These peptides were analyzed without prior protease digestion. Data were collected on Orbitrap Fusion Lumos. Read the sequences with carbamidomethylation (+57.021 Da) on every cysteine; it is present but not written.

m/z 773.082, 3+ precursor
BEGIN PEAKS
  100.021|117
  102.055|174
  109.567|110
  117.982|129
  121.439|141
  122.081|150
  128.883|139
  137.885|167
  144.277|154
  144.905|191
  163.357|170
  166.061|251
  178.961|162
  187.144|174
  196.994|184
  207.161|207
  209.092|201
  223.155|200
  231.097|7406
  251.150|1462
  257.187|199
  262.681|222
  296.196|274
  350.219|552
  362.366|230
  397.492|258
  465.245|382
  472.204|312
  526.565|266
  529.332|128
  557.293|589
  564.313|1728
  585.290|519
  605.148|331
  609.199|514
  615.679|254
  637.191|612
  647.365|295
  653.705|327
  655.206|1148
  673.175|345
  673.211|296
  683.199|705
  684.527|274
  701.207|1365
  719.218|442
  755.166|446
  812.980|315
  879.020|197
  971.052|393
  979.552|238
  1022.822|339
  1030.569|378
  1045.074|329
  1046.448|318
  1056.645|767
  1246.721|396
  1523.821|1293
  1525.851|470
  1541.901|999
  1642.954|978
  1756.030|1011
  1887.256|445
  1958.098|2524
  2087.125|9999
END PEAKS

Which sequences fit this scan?
LHVDVPKDLTKPVVTISDEPD (0.99)

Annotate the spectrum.
immonium E: 102.055
a2: 223.155
y2: 231.097
b2: 251.150
internal PVV: 296.196
b3: 350.219
b4: 465.245
b5: 564.313
b15-H2O^2+: 812.980
b18^2+: 979.552
b11: 1246.721
b14: 1541.901
b15: 1642.954
b16: 1756.030
b18: 1958.098
b19: 2087.125

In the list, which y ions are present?
y2.